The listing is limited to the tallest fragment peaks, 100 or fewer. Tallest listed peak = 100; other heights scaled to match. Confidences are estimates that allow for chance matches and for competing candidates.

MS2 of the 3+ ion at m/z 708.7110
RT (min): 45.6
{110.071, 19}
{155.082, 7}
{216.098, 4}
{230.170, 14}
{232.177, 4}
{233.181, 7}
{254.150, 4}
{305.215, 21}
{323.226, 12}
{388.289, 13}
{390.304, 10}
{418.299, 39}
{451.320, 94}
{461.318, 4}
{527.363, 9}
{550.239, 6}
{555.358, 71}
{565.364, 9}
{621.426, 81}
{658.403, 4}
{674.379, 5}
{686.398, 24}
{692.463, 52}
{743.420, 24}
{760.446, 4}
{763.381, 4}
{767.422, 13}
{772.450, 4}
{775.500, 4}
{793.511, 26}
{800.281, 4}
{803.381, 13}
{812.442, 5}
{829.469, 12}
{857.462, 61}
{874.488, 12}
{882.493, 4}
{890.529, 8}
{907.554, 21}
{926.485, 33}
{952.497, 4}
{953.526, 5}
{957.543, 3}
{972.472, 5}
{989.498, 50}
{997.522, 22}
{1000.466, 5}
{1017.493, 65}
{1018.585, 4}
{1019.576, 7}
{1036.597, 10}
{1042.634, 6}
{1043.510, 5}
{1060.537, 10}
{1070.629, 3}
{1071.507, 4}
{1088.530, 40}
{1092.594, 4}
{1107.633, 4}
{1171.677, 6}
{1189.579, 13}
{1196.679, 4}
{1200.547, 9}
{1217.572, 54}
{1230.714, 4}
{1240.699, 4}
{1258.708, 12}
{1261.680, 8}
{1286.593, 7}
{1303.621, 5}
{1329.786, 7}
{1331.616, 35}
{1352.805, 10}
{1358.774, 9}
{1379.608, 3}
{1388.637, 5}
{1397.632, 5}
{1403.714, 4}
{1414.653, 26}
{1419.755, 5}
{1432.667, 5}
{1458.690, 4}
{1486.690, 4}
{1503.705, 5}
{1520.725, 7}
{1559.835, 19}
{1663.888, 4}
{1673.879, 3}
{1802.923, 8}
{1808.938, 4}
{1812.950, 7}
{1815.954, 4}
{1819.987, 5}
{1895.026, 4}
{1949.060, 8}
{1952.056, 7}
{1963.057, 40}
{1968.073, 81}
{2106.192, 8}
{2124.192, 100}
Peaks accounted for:
* 451.320 = y1
* 621.426 = y2
* 692.463 = y3
* 793.511 = y4
* 907.554 = y5
* 1036.597 = y6
* 1107.633 = y7
* 418.299 = b1
* 555.358 = b2
* 686.398 = b3
* 743.420 = b4
* 857.462 = b5
* 1017.493 = b6
* 1088.530 = b7
* 1217.572 = b8
* 1331.616 = b9
* 1432.667 = b10
* 1503.705 = b11
* 775.500 = y4-H2O
* 890.529 = y5-NH3
* 1018.585 = y6-H2O
* 1019.576 = y6-NH3
* 1000.466 = b6-NH3
* 1071.507 = b7-NH3
* 1200.547 = b8-NH3
* 1414.653 = b10-H2O
* 390.304 = a1
* 527.363 = a2
* 658.403 = a3
* 829.469 = a5
* 989.498 = a6
* 1060.537 = a7
* 1189.579 = a8
* 1303.621 = a9
* 216.098 = internal NT
* 110.071 = Imm-H
* 305.215 = cleaved tag
Sequence: (+304.21)-IHMGNC(+57.02)AENTAK(+42.01)K(+304.21) (90%)
Modifications: a TMTpro tag on the N-terminus, carbamidomethylation on C6, acetylation on K12 and a TMTpro tag on K13 | Molecular formula: C77[13C]14H152N22[15N]4O27S2 | Precursor error: -0.0 ppm | Share of listed intensity explained: 59% | Taxon: Rattus norvegicus | Observed mass: 2123.111 Da | Order not fixed by the main ion series: none

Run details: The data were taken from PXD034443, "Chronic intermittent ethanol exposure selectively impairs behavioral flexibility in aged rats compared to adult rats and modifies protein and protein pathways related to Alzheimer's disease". The sample was obtained from Rattus norvegicus. Sample conditions: material: hippocampus; time: young adult (8 weeks old at start); tmt mix: ethanol gavage and water gavage rats; fraction: 5. Protease used: trypsin. Measured on Q Exactive HF.